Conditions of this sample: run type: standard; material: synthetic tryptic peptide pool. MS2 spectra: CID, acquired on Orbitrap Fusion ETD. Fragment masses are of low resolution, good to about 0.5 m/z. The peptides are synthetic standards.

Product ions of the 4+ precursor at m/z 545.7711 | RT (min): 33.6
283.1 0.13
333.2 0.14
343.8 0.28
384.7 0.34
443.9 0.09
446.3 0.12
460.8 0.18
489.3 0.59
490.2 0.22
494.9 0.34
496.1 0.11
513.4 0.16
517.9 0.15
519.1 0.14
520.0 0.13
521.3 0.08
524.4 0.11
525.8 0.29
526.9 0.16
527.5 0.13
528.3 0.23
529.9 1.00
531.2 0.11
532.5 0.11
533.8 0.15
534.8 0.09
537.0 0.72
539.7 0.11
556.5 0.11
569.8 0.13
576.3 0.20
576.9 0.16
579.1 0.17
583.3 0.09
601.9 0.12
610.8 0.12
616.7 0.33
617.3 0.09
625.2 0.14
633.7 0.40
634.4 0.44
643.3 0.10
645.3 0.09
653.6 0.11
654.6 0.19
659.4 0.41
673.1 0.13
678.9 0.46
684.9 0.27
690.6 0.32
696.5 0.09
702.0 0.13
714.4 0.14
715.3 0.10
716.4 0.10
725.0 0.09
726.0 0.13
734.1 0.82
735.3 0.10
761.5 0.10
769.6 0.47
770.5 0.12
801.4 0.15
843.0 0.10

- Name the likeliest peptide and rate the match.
  GFKYFASLDNHM[+15.9949]GIHIGEK, probability 0.99

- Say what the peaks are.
  734.1 [y13(2+)], 769.6 [y14(2+)], 678.9 [b18(3+)], 659.4 [y17(3+)], 633.7 [y11(2+)], 384.7 [y10(3+)], 616.7 [y16(3+) or b16(3+)], 690.6 [y12(2+)], 576.3 [y10(2+)], 801.4 [b7], 333.2 [y3 or b3], 714.4 [b6 or b12(2+)], 446.3 [y4], 843.0 [y15(2+)], 643.3 [b5], 583.3 [y5], 696.5 [y6]

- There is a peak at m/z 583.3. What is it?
  m/z 583.3 = y5; the last 5 residues (HIGEK), charge 1+.

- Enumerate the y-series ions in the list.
  y4, y5, y6, y10, y11, y12, y13, y14, y15 and y17.